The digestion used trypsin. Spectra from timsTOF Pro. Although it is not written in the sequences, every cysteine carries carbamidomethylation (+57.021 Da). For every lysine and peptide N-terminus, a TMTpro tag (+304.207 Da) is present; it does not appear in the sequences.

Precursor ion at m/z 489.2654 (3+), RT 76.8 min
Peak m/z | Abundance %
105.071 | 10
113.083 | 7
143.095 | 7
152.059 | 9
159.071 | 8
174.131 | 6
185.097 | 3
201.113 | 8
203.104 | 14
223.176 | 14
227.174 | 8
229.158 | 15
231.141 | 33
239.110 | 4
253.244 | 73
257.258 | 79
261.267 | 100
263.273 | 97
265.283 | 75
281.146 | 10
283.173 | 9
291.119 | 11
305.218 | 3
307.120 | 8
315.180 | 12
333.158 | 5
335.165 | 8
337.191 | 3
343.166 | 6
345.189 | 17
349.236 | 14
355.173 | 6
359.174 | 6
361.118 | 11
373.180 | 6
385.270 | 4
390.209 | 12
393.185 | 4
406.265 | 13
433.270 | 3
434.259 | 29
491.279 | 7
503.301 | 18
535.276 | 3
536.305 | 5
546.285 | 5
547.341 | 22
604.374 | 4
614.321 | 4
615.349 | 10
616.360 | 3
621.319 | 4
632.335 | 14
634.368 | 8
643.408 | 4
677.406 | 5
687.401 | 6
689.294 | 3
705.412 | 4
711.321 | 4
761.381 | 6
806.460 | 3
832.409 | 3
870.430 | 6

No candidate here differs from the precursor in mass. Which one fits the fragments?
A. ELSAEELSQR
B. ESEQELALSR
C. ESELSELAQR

Candidate A: ELSAEELSQR. The matched b and y ions number 9 for A, 1 for B and 1 for C.

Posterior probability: 0.99
Peak annotations: y3-NH3 at 373.18, y3 at 390.21, a1 at 406.27, b1 at 434.26, y4 at 503.30, b2 at 547.34, y5-H2O at 614.32, b3-H2O at 616.36, y5 at 632.34, b3 at 634.37, b4-H2O at 687.40, b4 at 705.41, y6 at 761.38, y7 at 832.41